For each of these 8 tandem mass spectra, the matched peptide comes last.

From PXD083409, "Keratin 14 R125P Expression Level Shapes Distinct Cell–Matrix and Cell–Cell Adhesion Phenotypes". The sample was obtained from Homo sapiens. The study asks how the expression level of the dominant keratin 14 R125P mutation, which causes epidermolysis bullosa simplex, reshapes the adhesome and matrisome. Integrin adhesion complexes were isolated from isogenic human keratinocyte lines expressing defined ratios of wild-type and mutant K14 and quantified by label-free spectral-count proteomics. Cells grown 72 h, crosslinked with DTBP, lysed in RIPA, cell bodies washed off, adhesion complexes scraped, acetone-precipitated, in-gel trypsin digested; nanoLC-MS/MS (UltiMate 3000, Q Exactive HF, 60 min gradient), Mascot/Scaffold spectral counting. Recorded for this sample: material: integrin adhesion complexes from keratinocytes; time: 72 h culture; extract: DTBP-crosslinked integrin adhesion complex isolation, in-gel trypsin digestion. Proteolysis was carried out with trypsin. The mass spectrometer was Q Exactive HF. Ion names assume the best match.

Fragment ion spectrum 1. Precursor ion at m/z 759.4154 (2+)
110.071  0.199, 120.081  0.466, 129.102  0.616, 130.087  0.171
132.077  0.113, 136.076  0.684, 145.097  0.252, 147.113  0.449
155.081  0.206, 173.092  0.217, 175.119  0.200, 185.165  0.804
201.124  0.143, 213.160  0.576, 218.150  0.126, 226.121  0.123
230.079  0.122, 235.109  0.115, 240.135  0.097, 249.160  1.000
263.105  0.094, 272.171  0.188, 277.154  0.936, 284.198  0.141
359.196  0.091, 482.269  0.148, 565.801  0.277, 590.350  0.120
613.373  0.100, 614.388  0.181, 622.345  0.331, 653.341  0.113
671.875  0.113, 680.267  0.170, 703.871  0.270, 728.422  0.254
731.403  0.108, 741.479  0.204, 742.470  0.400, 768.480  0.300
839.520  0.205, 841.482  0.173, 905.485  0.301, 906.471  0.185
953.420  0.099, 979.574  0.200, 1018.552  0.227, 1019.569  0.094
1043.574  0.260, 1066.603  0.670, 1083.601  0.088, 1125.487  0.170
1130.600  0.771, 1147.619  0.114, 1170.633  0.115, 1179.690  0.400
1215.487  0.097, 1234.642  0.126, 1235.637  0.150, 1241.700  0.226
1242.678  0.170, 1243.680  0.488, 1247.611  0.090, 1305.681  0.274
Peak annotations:
| m/z | ion |
|---|---|
| 129.102 | y1-H2O |
| 130.087 | y1-NH3 |
| 147.113 | y1 |
| 185.165 | a2 |
| 213.160 | b2 |
| 284.198 | b3 |
| 482.269 | b5-H2O |
| 565.801 | y10-NH3^2 |
| 614.388 | y5 |
| 653.341 | y12^2 |
| 841.482 | y8-CH4SO |
| 905.485 | y8 |
| 1018.552 | y9 |
| 1083.601 | y10-CH4SO |
| 1147.619 | y10 |
| 1170.633 | y11-CH4SO |
| 1234.642 | y11 |
| 1235.637 | y11 isotope |
| 1305.681 | y12 |
Best match: VIASELGSM[+15.9949]PELKK - near certain, 99%
Modified residues: oxidation on M9; Formula: C66H116N16O22S; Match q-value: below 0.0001; Organism: Homo sapiens; Measured neutral mass: 1516.816 Da

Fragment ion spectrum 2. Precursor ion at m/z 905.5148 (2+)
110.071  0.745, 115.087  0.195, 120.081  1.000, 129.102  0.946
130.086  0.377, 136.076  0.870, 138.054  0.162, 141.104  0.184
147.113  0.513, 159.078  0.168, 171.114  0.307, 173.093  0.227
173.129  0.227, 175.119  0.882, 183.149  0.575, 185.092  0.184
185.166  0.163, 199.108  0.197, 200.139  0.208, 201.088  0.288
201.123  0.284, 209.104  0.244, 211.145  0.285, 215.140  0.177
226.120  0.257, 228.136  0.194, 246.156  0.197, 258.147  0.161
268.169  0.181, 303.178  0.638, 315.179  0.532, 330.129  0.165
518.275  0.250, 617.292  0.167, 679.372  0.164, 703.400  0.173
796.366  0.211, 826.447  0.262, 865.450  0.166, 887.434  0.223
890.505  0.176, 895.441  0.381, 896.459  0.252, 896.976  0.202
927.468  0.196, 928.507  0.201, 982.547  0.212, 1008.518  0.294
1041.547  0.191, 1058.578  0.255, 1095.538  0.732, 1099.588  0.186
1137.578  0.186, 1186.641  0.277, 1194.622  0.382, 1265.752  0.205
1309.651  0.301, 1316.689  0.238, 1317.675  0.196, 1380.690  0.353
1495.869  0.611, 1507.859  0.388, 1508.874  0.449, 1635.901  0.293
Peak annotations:
| m/z | ion |
|---|---|
| 159.078 | b2 |
| 175.119 | y1 |
| 303.178 | y2 |
| 315.179 | b3 |
| 982.547 | b9 |
| 1041.547 | y9-NH3 |
| 1058.578 | y9 |
| 1186.641 | y10 |
| 1495.869 | y13 |
| 1507.859 | b14 |
| 1508.874 | b14 isotope |
| 1635.901 | b15 |
Best match: SARPLVQTELAVLEQR - very likely, 90%
Modified residues: none; Formula: C78H136N24O25; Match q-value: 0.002; Organism: Homo sapiens; Measured neutral mass: 1809.015 Da

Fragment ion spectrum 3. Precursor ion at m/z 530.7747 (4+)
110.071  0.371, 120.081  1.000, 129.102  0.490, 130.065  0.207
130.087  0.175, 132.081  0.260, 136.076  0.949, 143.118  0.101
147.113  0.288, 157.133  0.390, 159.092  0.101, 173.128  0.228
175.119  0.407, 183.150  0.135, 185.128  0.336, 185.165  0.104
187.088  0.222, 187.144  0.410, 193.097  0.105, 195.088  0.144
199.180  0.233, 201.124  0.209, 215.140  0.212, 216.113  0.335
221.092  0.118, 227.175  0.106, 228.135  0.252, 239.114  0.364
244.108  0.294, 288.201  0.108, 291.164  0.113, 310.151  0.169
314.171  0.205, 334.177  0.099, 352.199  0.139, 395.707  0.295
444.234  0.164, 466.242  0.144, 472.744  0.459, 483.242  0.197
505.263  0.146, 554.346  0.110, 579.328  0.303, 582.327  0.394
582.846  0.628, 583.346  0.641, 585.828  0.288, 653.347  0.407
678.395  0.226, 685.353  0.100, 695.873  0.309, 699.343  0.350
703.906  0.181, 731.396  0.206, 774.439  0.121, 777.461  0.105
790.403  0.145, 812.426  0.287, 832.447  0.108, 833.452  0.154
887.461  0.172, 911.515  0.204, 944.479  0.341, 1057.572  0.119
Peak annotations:
| m/z | ion |
|---|---|
| 110.071 | imm H |
| 136.076 | imm Y |
| 159.092 | imm W |
| 175.119 | y1 |
| 216.113 | a2 |
| 228.135 | internal AVG |
| 244.108 | b2 |
| 334.177 | internal GYL |
| 395.707 | y7^2 |
| 444.234 | y8^2 |
| 472.744 | y9^2 |
| 483.242 | y4 |
| 585.828 | y11^2 |
| 653.347 | y6 |
| 695.873 | y13^2 |
| 731.396 | y14^2 |
| 790.403 | y7 |
| 887.461 | y8 |
| 944.479 | y9 |
| 1057.572 | y10 |
Best match: GWTLNSAGYLLGPHAVGNHR - near certain, 99%
Modified residues: none; Formula: C95H142N30O26; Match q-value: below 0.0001; Organism: Homo sapiens; Measured neutral mass: 2119.070 Da

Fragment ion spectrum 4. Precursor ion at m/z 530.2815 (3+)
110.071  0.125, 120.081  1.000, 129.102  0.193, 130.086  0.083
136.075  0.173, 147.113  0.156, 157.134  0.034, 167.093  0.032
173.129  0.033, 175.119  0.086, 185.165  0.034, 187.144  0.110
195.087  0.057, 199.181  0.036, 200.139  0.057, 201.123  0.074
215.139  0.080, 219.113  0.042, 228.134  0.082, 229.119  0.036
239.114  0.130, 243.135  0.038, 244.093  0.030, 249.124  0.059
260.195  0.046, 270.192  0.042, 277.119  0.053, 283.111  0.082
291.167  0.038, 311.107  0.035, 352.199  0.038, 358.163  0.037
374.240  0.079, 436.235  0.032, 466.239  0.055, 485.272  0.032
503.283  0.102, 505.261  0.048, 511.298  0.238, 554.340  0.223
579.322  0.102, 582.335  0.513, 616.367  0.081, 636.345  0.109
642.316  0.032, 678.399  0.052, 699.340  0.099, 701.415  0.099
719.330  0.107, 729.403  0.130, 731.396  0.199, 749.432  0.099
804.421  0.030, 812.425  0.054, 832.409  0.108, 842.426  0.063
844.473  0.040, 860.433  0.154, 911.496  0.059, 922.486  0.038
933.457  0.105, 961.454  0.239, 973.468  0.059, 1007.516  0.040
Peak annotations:
| m/z | ion |
|---|---|
| 120.081 | imm F |
| 129.102 | y1-H2O |
| 130.086 | y1-NH3 |
| 147.113 | y1 |
| 175.119 | b3-H2O^2 |
| 200.139 | internal NL-CO |
| 201.123 | internal DL-CO |
| 219.113 | internal AF |
| 228.134 | internal NL |
| 229.119 | internal DL |
| 243.135 | y4-H2O^2 |
| 244.093 | internal EN |
| 249.124 | internal FE-CO |
| 260.195 | y2 |
| 270.192 | b2 |
| 277.119 | internal FE |
| 358.163 | internal EDL |
| 374.240 | y3 |
| 485.272 | y4-H2O |
| 503.283 | y4 |
| 511.298 | b5 |
| 554.340 | a6 |
| 582.335 | b6 |
| 616.367 | y5 |
| 729.403 | b7 |
| 731.396 | y6 |
| 842.426 | y7-H2O |
| 860.433 | y7 |
| 973.468 | b9 |
| 1007.516 | y8 |
Best match: RIPSGAFEDLENLK - near certain, 99%
Modified residues: none; Formula: C70H113N19O23; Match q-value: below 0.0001; Organism: Homo sapiens; Measured neutral mass: 1587.823 Da

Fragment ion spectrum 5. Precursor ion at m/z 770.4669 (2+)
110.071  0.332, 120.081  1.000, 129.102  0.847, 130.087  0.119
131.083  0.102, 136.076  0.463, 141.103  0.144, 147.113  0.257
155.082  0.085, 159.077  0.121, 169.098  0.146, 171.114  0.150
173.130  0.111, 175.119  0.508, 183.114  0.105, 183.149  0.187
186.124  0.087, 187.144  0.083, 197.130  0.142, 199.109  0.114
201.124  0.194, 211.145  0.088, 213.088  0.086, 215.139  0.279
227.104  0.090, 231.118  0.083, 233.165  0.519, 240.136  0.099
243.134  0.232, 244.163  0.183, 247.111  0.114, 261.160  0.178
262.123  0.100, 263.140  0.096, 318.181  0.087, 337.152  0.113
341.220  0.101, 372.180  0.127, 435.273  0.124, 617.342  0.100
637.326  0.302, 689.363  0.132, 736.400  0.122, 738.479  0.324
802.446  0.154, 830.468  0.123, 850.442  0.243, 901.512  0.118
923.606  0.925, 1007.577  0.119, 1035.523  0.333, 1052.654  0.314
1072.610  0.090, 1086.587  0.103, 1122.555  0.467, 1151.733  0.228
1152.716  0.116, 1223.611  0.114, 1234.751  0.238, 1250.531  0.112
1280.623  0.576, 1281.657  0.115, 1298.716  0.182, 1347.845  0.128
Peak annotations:
| m/z | ion |
|---|---|
| 175.119 | y1 |
| 617.342 | b5 |
| 738.479 | p-CH4SO^2 |
| 923.606 | y8 |
| 1052.654 | y9 |
| 1151.733 | y10 |
| 1234.751 | b11-H2O |
| 1347.845 | y12-CH4SO |
Best match: KLM[+15.9949]VEPLQAILIR - very likely, 90%
Modified residues: oxidation on M3; Formula: C70H126N18O18S; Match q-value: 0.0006; Organism: Homo sapiens; Measured neutral mass: 1538.919 Da

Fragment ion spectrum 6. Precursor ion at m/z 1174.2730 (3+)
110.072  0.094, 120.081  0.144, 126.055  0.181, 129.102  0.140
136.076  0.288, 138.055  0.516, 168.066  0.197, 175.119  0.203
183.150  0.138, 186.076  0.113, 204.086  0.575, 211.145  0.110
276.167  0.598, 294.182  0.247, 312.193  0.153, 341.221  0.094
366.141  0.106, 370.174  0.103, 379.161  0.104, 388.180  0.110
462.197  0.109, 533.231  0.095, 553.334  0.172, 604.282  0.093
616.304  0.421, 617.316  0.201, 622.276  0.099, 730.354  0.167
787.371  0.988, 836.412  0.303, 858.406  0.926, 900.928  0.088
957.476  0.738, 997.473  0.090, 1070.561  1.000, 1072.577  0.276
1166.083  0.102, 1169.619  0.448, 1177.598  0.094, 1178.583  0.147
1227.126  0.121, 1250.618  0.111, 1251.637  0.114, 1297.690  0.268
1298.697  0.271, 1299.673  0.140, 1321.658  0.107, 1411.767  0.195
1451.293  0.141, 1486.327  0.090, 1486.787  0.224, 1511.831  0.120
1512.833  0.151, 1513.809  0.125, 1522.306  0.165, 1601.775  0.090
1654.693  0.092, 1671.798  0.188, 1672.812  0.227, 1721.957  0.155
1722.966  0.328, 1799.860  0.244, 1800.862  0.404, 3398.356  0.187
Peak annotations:
| m/z | ion |
|---|---|
| 110.072 | imm H |
| 136.076 | imm Y |
| 175.119 | y1 |
| 183.150 | internal PL-CO |
| 211.145 | internal PL |
| 276.167 | y2 |
| 294.182 | internal PLT-H2O |
| 312.193 | internal PLT |
| 341.221 | internal LQV |
| 379.161 | b4 |
| 462.197 | b5-H2O |
| 533.231 | b6-H2O |
| 553.334 | internal PLTLQ |
| 616.304 | y5 |
| 730.354 | y6 |
| 787.371 | y7 |
| 858.406 | y8 |
| 957.476 | y9 |
| 1070.561 | y10 |
| 1169.619 | y11 |
| 1297.690 | y12 |
| 1298.697 | y12 isotope |
| 1511.831 | y14 |
| 1512.833 | y14 isotope |
| 1671.798 | b18 |
| 1672.812 | b18 isotope |
| 1721.957 | y16 |
| 1799.860 | b19 |
| 1800.862 | b19 isotope |
Best match: YSGATAASETLSGHGPLAQPLTLQVLVAGNPQDTR - very likely, 90%
Modified residues: none; Formula: C152H246N44O52; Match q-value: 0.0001; Organism: Homo sapiens; Measured neutral mass: 3519.797 Da

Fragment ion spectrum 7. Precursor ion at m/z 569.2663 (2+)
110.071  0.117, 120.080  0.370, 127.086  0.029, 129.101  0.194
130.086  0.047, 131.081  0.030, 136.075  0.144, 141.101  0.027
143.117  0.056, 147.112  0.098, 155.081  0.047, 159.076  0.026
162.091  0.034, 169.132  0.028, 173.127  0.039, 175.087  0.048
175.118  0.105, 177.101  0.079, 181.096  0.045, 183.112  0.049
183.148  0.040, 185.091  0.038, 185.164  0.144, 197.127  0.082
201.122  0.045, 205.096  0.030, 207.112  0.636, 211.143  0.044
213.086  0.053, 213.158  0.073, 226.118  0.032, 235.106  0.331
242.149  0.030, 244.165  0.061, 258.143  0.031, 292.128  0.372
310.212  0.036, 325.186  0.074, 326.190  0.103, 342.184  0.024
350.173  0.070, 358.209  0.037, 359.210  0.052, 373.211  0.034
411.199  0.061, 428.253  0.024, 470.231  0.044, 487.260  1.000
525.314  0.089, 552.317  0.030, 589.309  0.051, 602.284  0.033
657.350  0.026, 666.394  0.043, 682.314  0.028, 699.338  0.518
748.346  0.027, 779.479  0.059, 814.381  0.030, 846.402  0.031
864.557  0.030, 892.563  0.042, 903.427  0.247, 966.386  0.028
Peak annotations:
| m/z | ion |
|---|---|
| 120.080 | imm F |
| 175.118 | y1 |
| 177.101 | internal FG-CO |
| 185.091 | internal PD-CO |
| 205.096 | internal FG |
| 207.112 | a2 |
| 213.086 | internal PD |
| 226.118 | internal PQ |
| 235.106 | b2 |
| 292.128 | b3 |
| 350.173 | y6^2 |
| 470.231 | y4-NH3 |
| 487.260 | y4 |
| 602.284 | y5 |
| 682.314 | y6-NH3 |
| 699.338 | y6 |
| 846.402 | y7 |
| 903.427 | y8 |
Best match: SFGFPDPQSR - very likely, 90%
Modified residues: none; Formula: C51H72N14O16; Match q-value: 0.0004; Organism: Homo sapiens; Measured neutral mass: 1136.518 Da

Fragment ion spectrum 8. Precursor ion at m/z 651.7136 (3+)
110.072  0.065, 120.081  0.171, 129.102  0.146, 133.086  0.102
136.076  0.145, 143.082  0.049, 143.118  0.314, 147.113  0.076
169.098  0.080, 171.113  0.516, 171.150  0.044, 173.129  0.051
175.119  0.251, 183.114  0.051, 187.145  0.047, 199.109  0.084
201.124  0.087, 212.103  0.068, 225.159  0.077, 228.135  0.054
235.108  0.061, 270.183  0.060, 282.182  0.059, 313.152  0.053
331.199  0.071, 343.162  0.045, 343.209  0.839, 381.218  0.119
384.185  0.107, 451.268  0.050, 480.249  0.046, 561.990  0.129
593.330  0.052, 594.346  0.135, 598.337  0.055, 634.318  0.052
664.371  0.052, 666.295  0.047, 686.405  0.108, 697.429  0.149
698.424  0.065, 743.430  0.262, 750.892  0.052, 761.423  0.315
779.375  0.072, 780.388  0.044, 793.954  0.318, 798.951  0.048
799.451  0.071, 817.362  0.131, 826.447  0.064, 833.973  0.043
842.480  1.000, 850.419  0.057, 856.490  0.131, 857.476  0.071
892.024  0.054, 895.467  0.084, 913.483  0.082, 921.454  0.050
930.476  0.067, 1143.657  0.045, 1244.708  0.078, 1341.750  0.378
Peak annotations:
| m/z | ion |
|---|---|
| 120.081 | imm F |
| 143.118 | a2 |
| 169.098 | internal PA |
| 171.113 | b2 |
| 173.129 | internal TV-CO |
| 175.119 | y1 |
| 183.114 | internal TV-H2O |
| 199.109 | internal PT |
| 201.124 | internal TV |
| 270.183 | b3 |
| 313.152 | internal PTN |
| 343.209 | y3 |
| 384.185 | internal PTNA |
| 561.990 | y15^3 |
| 594.346 | y10^2 |
| 686.405 | y12^2 |
| 743.430 | y13^2 |
| 793.954 | y14^2 |
| 833.973 | y15-NH3^2 |
| 842.480 | y15^2 |
Best match: GLVPTNAIFITVLRDPAR - very likely, 90%
Modified residues: none; Formula: C89H149N25O24; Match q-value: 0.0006; Organism: Homo sapiens; Measured neutral mass: 1952.119 Da